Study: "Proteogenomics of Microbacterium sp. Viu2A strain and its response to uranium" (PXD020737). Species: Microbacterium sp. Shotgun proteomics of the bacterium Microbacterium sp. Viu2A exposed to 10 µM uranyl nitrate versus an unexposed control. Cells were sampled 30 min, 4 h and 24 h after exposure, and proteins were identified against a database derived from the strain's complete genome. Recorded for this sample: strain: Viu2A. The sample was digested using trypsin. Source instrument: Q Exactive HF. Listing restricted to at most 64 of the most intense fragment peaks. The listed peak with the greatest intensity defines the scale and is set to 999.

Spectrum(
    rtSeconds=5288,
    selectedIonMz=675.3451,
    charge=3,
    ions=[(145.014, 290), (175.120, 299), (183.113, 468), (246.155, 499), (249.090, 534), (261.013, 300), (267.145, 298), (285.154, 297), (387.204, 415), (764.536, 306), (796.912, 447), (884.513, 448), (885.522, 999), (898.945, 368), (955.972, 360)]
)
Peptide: INGFTAIIGDAYREQEAR [0.90]
Formula: C88H138N26O29; Monoisotopic mass: 2023.0123 Da; Precursor error: +0.6 ppm; Bond coverage: 6 of 17; Neutral mass: 2023.013 Da; Residues whose order the peaks leave open: T5-E16
Explained peaks: {"175.120": "y1", "246.155": "y2", "796.912": "y14++", "898.945": "y16++", "955.972": "y17++", "285.154": "b3", "267.145": "b3-H2O"}